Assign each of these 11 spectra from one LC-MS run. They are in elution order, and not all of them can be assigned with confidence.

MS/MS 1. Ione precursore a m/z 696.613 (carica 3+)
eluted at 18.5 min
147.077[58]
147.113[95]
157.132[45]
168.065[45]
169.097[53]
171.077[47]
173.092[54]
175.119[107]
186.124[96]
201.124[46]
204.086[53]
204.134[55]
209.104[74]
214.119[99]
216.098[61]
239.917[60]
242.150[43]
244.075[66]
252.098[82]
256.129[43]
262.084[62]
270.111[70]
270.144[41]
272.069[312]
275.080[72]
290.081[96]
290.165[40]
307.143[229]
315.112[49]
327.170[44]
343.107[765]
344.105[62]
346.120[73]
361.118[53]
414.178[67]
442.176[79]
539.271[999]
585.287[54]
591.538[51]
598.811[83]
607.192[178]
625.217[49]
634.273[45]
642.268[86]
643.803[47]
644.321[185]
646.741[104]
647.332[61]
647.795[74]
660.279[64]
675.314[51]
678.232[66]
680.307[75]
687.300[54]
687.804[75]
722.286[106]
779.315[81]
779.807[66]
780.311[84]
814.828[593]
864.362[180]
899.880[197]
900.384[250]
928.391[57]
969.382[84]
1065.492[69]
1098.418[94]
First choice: EC(+57.02)AVANC(+57.02)K(+57.02)EC(+57.02)ENTGTC(+57.02)K, 55% or EC(+57.02)AVANC(+57.02)KE(+57.02)C(+57.02)ENTGTC(+57.02)K, 20% or something else, 25%
Measured neutral mass: 2086.817 Da
Peak assignments for the first candidate:
147.113: y1
307.143: y2
680.307: y6
969.382: y8
1098.418: y9
642.268: y10++
722.286: y11++
779.315: y12++
814.828: y13++
864.362: y14++
899.880: y15++
290.081: b2
361.118: b3
272.069: b2-H2O
343.107: b3-H2O
442.176: b4-H2O
262.084: a2
216.098: int. NT
242.150: int. AVA
275.080: int. NC(+57.02)
346.120: int. ANC(+57.02)
900.384: y15++ M+1

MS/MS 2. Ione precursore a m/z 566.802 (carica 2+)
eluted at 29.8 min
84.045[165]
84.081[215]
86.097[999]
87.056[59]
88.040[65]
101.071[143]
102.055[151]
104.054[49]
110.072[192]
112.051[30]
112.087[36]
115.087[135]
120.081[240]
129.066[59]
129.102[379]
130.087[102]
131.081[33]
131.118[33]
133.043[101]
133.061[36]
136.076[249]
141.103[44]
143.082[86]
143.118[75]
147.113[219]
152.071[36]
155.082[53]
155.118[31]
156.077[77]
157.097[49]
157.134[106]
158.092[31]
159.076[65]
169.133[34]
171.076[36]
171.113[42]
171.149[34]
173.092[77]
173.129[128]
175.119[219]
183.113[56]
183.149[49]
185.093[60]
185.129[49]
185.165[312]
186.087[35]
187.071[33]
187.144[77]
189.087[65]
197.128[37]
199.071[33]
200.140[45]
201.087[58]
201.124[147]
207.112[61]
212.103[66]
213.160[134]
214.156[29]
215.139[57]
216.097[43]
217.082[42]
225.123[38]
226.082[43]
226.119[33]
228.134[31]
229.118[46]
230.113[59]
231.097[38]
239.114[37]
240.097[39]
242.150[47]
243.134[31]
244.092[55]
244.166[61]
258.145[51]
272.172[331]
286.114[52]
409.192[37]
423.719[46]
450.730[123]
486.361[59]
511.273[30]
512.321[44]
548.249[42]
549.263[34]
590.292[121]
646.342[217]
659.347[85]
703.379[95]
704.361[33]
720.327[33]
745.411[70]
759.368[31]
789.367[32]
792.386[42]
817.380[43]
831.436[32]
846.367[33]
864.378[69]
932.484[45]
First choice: ISTQLAEQSR, 70% or something else, 30%
Measured neutral mass: 1131.589 Da
Peak assignments:
175.119: y1
590.292: y5
703.379: y6
831.436: y7
932.484: y8
201.124: b2
158.092: y1-NH3
183.113: b2-H2O
173.129: a2
84.045: imm(E-H2O)
86.097: imm(L/I)
101.071: imm(Q)
102.055: imm(E)
112.087: imm(R-NH3)

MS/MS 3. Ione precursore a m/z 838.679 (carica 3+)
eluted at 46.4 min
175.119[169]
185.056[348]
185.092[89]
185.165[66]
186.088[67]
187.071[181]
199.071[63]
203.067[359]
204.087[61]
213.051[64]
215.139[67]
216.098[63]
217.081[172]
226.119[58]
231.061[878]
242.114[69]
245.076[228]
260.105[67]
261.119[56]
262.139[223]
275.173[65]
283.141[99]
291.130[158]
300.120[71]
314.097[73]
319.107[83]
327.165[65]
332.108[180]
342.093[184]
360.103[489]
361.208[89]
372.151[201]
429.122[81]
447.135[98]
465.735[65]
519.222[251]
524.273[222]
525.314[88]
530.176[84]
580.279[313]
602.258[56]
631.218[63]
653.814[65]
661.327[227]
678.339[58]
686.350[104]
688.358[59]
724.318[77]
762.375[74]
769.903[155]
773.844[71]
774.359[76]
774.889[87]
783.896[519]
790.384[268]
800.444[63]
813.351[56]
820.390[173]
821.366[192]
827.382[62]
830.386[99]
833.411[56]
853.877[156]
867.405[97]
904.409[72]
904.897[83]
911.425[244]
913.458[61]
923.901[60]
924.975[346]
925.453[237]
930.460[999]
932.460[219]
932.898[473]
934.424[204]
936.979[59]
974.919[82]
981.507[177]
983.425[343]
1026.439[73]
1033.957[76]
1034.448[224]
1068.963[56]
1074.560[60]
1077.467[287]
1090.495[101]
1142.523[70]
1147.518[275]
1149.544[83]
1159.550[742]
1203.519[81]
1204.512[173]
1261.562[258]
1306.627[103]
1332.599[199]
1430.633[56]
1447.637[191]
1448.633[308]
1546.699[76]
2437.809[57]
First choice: DDESTTGTC(+57.02)VDANGC(+57.02)PATHYVDK via the M+1 peak, 99%
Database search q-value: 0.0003
Measured neutral mass: 2513.015 Da (M+1 peak)
Peak assignments:
262.139: y2
361.208: y3
524.273: y4
661.327: y5
762.375: y6
833.411: y7
930.460: y8
465.735: y8++
1090.495: y9
1147.518: y10
1261.562: y11
1332.599: y12
1447.637: y13
724.318: y13++
1546.699: y14
773.844: y14++
853.877: y15++
932.898: y17++
983.425: y18++
1033.957: y19++
1077.467: y20++
231.061: b2
360.103: b3
447.135: b4
923.901: y17-H2O++
974.919: y18-NH3++
1068.963: y20-NH3++
213.051: b2-H2O
342.093: b3-H2O
429.122: b4-H2O
530.176: b5-H2O
631.218: b6-H2O
203.067: a2
332.108: a3
186.088: int. AN
187.071: int. DA
199.071: int. ES-H2O
217.081: int. ES
245.076: int. DE
260.105: int. C(+57.02)V
319.107: int. GTC(+57.02)
1448.633: y13 M+1

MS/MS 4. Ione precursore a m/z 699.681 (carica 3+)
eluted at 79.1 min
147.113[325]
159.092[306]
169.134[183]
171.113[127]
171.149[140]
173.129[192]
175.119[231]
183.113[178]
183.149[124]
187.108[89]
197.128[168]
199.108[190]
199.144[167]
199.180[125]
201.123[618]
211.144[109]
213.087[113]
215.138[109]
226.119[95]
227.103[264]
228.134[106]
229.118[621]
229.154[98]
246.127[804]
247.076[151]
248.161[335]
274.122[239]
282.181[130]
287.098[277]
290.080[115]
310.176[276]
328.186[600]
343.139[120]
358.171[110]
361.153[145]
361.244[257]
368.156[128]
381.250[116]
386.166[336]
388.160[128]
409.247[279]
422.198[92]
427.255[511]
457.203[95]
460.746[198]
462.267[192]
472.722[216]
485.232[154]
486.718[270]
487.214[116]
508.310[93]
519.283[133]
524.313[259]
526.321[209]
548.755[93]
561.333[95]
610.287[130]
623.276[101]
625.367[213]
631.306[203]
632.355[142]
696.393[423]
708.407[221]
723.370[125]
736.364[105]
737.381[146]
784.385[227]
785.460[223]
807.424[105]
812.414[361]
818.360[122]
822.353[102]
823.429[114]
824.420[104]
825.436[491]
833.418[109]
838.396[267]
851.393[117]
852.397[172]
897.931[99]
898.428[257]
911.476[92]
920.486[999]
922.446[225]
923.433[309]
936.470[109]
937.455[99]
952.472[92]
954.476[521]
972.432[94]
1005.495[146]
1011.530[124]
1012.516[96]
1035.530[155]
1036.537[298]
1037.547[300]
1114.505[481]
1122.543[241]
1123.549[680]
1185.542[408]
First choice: EVVVVGGGDVAC(+57.02)EEATYLTK via the M+1 peak, 99%
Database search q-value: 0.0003
Measured neutral mass: 2096.021 Da (M+1 peak)
Peak assignments:
147.113: y1
248.161: y2
361.244: y3
524.313: y4
696.393: y6
825.436: y7
954.476: y8
1114.505: y9
1185.542: y10
229.118: b2
328.186: b3
427.255: b4
526.321: b5
812.414: b9
911.476: b10
807.424: y7-H2O
936.470: y8-H2O
937.455: y8-NH3
548.755: y9-H2O++
310.176: b3-H2O
409.247: b4-H2O
508.310: b5-H2O
201.123: a2
287.098: int. GGGD

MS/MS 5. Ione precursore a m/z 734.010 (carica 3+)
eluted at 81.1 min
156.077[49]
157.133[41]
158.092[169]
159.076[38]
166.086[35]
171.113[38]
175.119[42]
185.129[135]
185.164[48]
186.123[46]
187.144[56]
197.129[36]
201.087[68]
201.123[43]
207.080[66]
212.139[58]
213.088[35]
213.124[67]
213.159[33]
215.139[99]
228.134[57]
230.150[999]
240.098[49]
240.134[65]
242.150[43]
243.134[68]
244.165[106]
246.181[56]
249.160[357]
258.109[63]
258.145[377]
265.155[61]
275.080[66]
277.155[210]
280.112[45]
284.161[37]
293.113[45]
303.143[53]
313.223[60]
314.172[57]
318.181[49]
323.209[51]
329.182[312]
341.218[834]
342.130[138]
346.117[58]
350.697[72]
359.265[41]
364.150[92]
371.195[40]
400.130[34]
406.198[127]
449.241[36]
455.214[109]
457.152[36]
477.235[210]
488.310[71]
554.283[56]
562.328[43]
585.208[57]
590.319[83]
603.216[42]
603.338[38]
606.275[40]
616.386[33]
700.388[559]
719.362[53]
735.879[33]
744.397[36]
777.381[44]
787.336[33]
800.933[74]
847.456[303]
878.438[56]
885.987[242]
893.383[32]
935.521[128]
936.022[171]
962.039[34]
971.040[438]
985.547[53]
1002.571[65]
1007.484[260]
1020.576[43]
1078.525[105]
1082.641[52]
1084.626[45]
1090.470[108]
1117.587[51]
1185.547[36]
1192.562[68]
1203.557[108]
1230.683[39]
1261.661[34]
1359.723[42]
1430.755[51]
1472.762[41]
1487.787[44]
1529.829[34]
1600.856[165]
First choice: LYEAIEQC(+57.02)NAC(+57.02)FPDEIVK via the M+1 peak, 99%
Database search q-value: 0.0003
Measured neutral mass: 2199.008 Da (M+1 peak)
Peak assignments:
246.181: y2
359.265: y3
488.310: y4
603.338: y5
700.388: y6
350.697: y6++
847.456: y7
1007.484: y8
1078.525: y9
1192.562: y10
277.155: b2
406.198: b3
477.235: b4
590.319: b5
719.362: b6
249.160: a2
449.241: a4
562.328: a5
314.172: int. EAI
342.130: int. PDE
346.117: int. C(+57.02)NA
364.150: int. YEA
371.195: int. IEQ
455.214: int. PDEI
554.283: int. PDEIV

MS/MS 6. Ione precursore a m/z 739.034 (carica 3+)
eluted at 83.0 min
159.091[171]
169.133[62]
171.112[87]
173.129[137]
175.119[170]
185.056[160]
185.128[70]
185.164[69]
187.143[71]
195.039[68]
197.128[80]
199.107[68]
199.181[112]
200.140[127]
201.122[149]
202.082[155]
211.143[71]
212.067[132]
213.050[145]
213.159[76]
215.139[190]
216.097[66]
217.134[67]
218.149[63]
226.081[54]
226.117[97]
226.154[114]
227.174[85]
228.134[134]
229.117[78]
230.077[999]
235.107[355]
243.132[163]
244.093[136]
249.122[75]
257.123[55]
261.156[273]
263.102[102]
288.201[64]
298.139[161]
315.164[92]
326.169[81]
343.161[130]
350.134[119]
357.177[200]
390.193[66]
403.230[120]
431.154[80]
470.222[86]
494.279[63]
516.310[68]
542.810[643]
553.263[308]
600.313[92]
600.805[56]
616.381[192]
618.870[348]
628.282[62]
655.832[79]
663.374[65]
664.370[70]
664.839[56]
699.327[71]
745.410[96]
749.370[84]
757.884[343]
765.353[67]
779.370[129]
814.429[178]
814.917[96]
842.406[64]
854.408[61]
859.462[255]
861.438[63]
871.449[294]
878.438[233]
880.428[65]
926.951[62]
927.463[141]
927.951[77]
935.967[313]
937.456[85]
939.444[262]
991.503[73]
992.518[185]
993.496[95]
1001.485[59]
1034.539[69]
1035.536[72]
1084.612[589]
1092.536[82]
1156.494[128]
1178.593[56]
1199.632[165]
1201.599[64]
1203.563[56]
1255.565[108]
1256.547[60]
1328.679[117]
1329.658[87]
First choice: DNIENLWEDPKNEGGTILR via the M+2 peak, 50% or DNIENIWEDPKNEGGTILR via the M+2 peak, 50%
Measured neutral mass: 2214.080 Da (M+2 peak)
Peak assignments for the first candidate:
175.119: y1
288.201: y2
616.381: y6
745.410: y7
859.462: y8
494.279: y9++
1084.612: y10
542.810: y10++
1199.632: y11
600.313: y11++
1328.679: y12
664.839: y12++
757.884: y13++
814.429: y14++
871.449: y15++
935.967: y16++
992.518: y17++
230.077: b2
343.161: b3
699.327: b6
655.832: y12-H2O++
749.370: y13-NH3++
926.951: y16-H2O++
927.463: y16-NH3++
212.067: b2-H2O
213.050: b2-NH3
202.082: a2
315.164: a3
187.143: int. TI-CO
197.128: int. TI-H2O
199.181: int. IL-CO
200.140: int. NI-CO
215.139: int. TI
216.097: int. GGT
226.081: int. EN-H2O
226.154: int. PK
227.174: int. IL
228.134: int. NI
243.132: int. IE
244.093: int. EN
357.177: int. NIE
431.154: int. WED
470.222: int. EDPK
159.091: imm(W)

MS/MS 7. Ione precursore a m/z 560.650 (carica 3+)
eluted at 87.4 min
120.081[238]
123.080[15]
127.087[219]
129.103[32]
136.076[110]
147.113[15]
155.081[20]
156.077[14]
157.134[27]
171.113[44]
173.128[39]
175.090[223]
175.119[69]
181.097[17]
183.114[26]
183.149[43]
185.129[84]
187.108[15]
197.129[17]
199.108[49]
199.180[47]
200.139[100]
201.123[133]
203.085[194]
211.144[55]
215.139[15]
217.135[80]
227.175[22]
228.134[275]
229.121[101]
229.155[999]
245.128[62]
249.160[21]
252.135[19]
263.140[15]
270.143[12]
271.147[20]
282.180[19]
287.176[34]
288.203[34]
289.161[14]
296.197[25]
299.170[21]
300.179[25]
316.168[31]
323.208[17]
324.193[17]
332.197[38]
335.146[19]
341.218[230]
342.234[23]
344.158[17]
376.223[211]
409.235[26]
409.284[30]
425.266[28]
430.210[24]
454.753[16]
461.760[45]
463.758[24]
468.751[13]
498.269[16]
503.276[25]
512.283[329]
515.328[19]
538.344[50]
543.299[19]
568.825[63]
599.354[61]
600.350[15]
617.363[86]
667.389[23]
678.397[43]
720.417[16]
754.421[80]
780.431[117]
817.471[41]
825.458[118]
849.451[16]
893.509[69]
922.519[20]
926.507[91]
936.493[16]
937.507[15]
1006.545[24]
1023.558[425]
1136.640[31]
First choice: AMINLLPTASELHLR via the M+1 peak, 99%
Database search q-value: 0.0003
Measured neutral mass: 1678.928 Da (M+1 peak)
Peak assignments:
175.119: y1
288.203: y2
425.266: y3
538.344: y4
667.389: y5
754.421: y6
825.458: y7
926.507: y8
463.758: y8++
1023.558: y9
512.283: y9++
1136.640: y10
568.825: y10++
203.085: b2
316.168: b3
430.210: b4
543.299: b5
454.753: y8-H2O++
503.276: y9-H2O++
175.090: a2
252.135: int. PTA-H2O
270.143: int. PTA
341.218: int. INL

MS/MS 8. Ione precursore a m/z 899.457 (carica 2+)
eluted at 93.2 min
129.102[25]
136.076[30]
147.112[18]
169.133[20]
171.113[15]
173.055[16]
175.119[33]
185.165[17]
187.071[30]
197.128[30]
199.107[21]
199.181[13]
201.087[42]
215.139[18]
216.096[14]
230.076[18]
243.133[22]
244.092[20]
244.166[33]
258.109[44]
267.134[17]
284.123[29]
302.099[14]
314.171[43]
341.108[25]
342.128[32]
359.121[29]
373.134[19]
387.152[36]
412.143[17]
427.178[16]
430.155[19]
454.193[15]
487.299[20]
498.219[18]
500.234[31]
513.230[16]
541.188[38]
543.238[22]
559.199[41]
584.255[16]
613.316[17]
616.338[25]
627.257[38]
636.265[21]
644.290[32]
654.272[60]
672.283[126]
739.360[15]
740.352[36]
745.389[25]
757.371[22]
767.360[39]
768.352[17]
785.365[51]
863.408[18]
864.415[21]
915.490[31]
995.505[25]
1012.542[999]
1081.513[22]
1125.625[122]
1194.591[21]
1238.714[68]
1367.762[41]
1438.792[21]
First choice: GDGEAELIPGLEEAIQR via the M+1 peak, 99%
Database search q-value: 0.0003
Measured neutral mass: 1796.899 Da (M+1 peak)
Peak assignments:
175.119: y1
487.299: y4
616.338: y5
745.389: y6
915.490: y8
1012.542: y9
1125.625: y10
1238.714: y11
1367.762: y12
1438.792: y13
173.055: b2
230.076: b3
359.121: b4
430.155: b5
559.199: b6
672.283: b7
785.365: b8
995.505: y9-NH3
341.108: b4-H2O
412.143: b5-H2O
541.188: b6-H2O
654.272: b7-H2O
767.360: b8-H2O
864.415: b9-H2O
644.290: a7
757.371: a8
171.113: int. GL
187.071: int. GE
201.087: int. EA
215.139: int. EL-CO
243.133: int. EL
258.109: int. GEA
302.099: int. DGE
314.171: int. AEL
373.134: int. DGEA
387.152: int. GEAE

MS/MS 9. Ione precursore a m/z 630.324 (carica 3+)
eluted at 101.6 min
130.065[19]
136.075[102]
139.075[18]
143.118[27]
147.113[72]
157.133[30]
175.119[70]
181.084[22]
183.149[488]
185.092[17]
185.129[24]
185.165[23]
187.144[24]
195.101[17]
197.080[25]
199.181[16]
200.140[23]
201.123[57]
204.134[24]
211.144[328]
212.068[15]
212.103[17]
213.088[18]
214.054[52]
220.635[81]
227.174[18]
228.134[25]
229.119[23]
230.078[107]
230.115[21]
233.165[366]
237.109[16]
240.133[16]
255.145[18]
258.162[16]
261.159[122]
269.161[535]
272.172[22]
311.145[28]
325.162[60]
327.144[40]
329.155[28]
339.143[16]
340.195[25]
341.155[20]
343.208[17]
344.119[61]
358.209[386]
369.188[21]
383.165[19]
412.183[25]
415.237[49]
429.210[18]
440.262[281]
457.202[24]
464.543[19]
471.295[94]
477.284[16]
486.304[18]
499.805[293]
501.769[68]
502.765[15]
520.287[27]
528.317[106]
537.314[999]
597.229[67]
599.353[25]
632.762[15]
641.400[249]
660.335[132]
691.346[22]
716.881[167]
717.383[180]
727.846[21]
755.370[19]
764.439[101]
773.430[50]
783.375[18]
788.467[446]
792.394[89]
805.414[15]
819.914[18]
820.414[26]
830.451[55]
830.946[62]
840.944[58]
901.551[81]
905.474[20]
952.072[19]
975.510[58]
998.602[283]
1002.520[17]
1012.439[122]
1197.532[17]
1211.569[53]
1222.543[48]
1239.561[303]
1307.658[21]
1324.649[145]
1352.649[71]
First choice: DNNLLGTFDLGGIPPAPR with a sodium ion in place of a proton (+21.982 Da) (unlocalised), 90%
Measured neutral mass: 1887.950 Da
Peak assignments:
175.119: y1
272.172: y2
343.208: y3
440.262: y4
220.635: y4++
537.314: y5
269.161: y5++
764.439: y8
660.335: y13++
716.881: y14++
773.430: y15++
830.451: y16++
230.078: b2
344.119: b3
457.202: b4
1012.439: b9
1239.561: b12
1352.649: b13
255.145: y2-NH3
520.287: y5-NH3
212.068: b2-H2O
1222.543: b12-NH3
429.210: a4
1211.569: a12
1324.649: a13
228.134: int. LGG
717.383: y14++ M+1
830.946: y16++ M+1

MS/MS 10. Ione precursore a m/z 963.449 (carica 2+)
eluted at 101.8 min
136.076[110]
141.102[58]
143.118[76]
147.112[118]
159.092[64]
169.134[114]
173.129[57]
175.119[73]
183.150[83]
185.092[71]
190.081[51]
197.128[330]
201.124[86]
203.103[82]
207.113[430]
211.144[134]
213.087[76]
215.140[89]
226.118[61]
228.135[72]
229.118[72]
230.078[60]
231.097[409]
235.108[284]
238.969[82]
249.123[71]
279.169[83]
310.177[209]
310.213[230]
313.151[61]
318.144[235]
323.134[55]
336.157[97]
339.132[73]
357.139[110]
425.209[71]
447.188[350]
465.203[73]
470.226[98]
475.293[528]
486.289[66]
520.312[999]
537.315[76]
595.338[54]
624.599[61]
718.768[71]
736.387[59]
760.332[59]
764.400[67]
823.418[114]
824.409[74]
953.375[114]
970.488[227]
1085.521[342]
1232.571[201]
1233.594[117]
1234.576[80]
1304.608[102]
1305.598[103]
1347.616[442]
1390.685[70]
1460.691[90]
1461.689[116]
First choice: SFTELDFDFSSEPLYK via the M+1 peak, 99%
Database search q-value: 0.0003
Measured neutral mass: 1924.883 Da (M+1 peak)
Peak assignments:
147.112: y1
310.177: y2
520.312: y4
736.387: y6
823.418: y7
970.488: y8
1085.521: y9
1232.571: y10
1347.616: y11
1460.691: y12
235.108: b2
336.157: b3
465.203: b4
318.144: b3-H2O
447.188: b4-H2O
207.113: a2
183.150: int. PL-CO
201.124: int. LD-CO
203.103: int. TE-CO
211.144: int. PL
213.087: int. TE-H2O
229.118: int. LD
231.097: int. TE
249.123: int. FT
136.076: imm(Y)
1461.689: y12 M+1

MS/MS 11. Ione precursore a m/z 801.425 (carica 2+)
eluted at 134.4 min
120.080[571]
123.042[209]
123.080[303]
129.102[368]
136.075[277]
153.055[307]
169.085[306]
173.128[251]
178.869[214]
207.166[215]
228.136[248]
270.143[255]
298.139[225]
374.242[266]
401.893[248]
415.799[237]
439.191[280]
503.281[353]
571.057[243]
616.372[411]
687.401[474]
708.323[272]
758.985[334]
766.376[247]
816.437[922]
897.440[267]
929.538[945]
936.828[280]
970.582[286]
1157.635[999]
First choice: DSLQDLLEAIENIK via the M+1 peak, 99%
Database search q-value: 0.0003
Measured neutral mass: 1600.835 Da (M+1 peak)
Peak assignments:
374.242: y3
503.281: y4
616.372: y5
687.401: y6
816.437: y7
929.538: y8
1157.635: y10
129.102: y1-H2O
298.139: b3-H2O
228.136: int. NI

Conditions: Taxonomy: Giardia lamblia ATCC 50803. Sample conditions: material: trophozoite cells; medium: TYI-S-33; strain: WB-C6; genotype: parental, metronidazole sensitive. The proteins were cleaved with trypsin. Spectra from Q Exactive Plus, fragmentation method HCD.